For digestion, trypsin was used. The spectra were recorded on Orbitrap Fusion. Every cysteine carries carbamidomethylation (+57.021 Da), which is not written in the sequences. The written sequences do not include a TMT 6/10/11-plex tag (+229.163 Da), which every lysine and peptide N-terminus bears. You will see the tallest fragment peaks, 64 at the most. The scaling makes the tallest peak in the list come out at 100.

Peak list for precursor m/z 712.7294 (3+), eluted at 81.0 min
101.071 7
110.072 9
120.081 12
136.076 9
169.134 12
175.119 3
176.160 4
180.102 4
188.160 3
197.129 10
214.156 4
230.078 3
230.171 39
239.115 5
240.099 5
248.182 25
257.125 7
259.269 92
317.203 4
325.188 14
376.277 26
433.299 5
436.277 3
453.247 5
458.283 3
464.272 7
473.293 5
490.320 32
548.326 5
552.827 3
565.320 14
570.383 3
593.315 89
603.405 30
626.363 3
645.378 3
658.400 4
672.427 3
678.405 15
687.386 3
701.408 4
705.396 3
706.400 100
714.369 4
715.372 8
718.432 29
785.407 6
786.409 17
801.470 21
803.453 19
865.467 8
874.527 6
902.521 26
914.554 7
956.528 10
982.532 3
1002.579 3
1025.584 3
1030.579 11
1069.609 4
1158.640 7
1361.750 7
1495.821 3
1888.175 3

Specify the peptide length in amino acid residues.
Length: 14 residues.

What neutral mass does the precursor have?
The calculation (m/z − 1.00728) × 3 returns 2135.166 Da.

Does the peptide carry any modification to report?
Yep: oxidation on M10 and deamidation on N11.

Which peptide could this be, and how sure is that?
* SFEIPVQQLM[Oxidation]N[Deamidated]LNK (confidence 99%)

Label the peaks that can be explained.
706.400 → b4
593.315 → b3
230.171 → cleaved tag
490.320 → y2
603.405 → y3
718.432 → y4
902.521 → b6
376.277 → y1
801.470 → y5-CH4SO
803.453 → b5
678.405 → a4
325.188 → internal-PVQ
565.320 → a3
120.081 → Imm-F
169.134 → internal-PV-CO
1030.579 → b7
197.129 → internal-PV
865.467 → y5
257.125 → internal-QQ
101.071 → Imm-Q
464.272 → b2
914.554 → y6-CH4SO
1158.640 → b8
874.527 → a6
453.247 → internal-PVQQ
473.293 → y2-NH3
317.203 → b1
701.408 → y4-NH3
1002.579 → a7
436.277 → a2

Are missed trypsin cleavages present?
Missed sites: 0.

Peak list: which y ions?
y1, y2, y3, y4 and y5.

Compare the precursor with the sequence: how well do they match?
Theory gives m/z 712.7307; the error is then -1.8 ppm.